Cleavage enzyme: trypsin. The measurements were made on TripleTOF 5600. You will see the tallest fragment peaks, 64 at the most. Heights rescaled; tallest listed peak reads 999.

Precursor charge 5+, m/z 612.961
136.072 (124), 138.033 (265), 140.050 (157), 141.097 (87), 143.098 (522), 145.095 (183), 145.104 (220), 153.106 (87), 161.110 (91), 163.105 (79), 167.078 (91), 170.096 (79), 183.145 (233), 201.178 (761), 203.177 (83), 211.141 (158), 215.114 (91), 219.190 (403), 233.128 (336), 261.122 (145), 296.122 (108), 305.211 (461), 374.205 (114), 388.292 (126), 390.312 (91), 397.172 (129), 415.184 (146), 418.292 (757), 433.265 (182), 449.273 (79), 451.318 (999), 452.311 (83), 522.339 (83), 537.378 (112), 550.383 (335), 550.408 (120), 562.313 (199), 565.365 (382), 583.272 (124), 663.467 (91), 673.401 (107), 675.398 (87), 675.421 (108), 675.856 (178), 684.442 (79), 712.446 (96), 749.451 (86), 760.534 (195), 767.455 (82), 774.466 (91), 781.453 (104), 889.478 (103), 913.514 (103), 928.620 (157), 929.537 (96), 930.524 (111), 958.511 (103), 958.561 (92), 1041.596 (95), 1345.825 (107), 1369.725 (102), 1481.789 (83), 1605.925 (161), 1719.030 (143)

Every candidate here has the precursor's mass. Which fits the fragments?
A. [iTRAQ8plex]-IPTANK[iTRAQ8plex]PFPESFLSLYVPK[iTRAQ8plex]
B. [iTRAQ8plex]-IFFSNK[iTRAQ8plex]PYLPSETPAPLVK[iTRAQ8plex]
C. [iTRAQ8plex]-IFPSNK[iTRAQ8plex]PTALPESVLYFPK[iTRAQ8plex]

B fits best. Matched b and y ions: 2 for A, 13 for B and 4 for C.

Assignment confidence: 99%
Fragment ions: 451.318: y_1, 418.292: b_1, 305.211: cleaved tag, 565.365: b_2, 550.383: y_2, 760.534: y_4, 1605.925: b_8, 928.620: y_6, 415.184: int PSET, 1719.030: b_9, 583.272: int PSETPA, 374.205: int PYL, 537.378: a_2, 673.401: b_6 2+, 1345.825: b_6, 781.453: b_4-H2O, 913.514: b_5, 712.446: b_3, 663.467: y_3, 684.442: a_3